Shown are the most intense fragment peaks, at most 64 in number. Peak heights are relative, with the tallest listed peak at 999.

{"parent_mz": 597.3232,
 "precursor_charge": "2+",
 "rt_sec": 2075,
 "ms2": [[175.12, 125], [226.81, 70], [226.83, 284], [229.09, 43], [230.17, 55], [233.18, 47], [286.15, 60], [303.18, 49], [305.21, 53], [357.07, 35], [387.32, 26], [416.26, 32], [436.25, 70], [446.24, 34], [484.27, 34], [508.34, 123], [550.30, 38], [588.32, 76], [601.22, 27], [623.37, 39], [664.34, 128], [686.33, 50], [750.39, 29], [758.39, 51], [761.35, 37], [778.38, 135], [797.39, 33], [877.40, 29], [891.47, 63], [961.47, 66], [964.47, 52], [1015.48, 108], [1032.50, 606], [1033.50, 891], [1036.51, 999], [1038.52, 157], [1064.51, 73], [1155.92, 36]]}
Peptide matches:
1. [TMTpro]-MNNNLQR (firm, 99%)
Molecular formula: C42[13C]7H85N15[15N]2O15S
Theoretical neutral mass: 1192.6307 Da
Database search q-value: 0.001
Labelled peaks: 778.38: b4 | 664.34: b3 | 175.12: y1 | 588.32: p-H2O++ | 436.25: b1 | 891.47: b5 | 286.15: y2-NH3 | 305.21: whole tag | 758.39: y6 | 303.18: y2 | 550.30: b2 | 761.35: b4-NH3 | 416.26: y3 | 750.39: a4

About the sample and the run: The digest was prepared with trypsin. The measurements were made on Orbitrap Fusion Lumos.